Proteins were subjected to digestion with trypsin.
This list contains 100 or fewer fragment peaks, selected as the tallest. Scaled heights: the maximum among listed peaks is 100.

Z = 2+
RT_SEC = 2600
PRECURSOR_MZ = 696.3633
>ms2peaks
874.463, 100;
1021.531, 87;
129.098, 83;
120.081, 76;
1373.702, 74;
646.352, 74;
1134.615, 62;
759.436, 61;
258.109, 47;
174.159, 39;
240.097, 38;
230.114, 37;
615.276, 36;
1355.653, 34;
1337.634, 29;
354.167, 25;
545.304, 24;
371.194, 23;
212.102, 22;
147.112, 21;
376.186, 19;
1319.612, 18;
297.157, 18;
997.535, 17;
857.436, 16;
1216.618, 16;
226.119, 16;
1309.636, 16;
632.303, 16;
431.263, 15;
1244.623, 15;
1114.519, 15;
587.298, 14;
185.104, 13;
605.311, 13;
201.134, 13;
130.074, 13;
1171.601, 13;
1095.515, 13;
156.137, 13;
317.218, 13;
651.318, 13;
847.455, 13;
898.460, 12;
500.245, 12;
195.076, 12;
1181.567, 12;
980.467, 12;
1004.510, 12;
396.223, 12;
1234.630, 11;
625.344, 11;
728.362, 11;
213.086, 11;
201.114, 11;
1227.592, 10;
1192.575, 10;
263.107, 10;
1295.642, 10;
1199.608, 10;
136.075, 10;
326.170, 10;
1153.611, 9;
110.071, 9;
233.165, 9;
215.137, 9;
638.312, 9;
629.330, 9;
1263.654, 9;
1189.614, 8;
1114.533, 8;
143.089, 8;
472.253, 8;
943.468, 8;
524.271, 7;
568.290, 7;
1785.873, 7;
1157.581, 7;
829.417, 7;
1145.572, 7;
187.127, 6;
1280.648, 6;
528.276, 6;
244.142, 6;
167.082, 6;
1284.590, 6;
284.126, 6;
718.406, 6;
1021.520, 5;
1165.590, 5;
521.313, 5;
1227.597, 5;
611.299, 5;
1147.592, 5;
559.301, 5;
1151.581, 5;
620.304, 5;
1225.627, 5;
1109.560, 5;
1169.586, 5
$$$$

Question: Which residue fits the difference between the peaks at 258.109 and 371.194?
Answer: The step is 113.085; leucine or isoleucine (L/I) has residue mass 113.084 and matches it.

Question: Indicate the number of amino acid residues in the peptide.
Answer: 12 residues in total.

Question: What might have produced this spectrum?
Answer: QELFDITNNGLK
Est. probability: 99%

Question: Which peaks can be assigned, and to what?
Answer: 120.081 imm F; 147.112 y1; 215.137 internal IT; 230.114 a2; 240.097 b2-H2O; 258.109 b2; 317.218 y3; 354.167 b3-NH3; 371.194 b3; 376.186 internal LFD; 431.263 y4; 500.245 b4-H2O; 528.276 y5-NH3; 545.304 y5; 559.301 y10-NH3++; 615.276 b5-H2O; 629.330 y6-NH3; 646.352 y6; 728.362 b6-H2O; 759.436 y7; 829.417 b7-H2O; 857.436 y8-NH3; 874.463 y8; 1004.510 y9-NH3; 1021.531 y9; 1114.519 b10-H2O; 1134.615 y10; 1227.597 b11-H2O; 1263.654 y11

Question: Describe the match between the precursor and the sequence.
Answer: Calc. m/z 696.3619, error +2.0 ppm.

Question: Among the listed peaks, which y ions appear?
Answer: y1, y3, y4, y5, y6, y7, y8, y9, y10 and y11.

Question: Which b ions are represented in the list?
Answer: b2 and b3.

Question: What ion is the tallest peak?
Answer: m/z 874.463: y8, the last 8 residues (DITNNGLK), charge 1+.